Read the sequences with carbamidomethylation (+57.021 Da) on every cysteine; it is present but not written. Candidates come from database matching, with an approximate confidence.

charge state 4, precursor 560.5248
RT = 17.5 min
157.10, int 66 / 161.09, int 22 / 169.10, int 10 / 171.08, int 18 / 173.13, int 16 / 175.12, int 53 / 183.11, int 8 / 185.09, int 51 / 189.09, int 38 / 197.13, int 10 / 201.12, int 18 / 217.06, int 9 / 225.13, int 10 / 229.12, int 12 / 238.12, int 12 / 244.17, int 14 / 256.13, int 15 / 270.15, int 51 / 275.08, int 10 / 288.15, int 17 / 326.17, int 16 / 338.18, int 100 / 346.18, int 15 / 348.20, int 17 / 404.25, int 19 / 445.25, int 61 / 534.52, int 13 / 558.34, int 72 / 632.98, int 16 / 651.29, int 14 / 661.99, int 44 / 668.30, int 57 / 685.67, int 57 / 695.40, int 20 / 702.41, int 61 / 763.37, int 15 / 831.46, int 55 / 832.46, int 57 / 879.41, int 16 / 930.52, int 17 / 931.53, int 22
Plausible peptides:
#1 SPASSQRPSVSDDTEHLVNGR, probability 90%
Modifications: none | Mass error: +3.4 ppm | Intensity explained: 43% | Cleavages seen: 9 of 20 | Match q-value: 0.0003 | Neutral mass: 2238.070 Da | Residues whose order the peaks leave open: S1-P2, S5-R7, P8-E15, N19-G20
Matched peaks: {"y1": 175.12, "y3": 346.18, "y4": 445.25, "y5": 558.34, "y6": 695.40, "y6 2+": 348.20, "y14 2+": 763.37, "y17 3+": 632.98, "y18 3+": 661.99, "y19 3+": 685.67, "b2": 185.09, "b3": 256.13, "b3-H2O": 238.12, "a2": 157.10, "PA internal": 169.10}

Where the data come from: The biological source of the sample is Mus musculus. Conditions of this sample: strain: GAN-KP gastric cancer cells; material: extracellular vesicles from conditioned medium. Cleaved with trypsin. Instrument used: Q Exactive.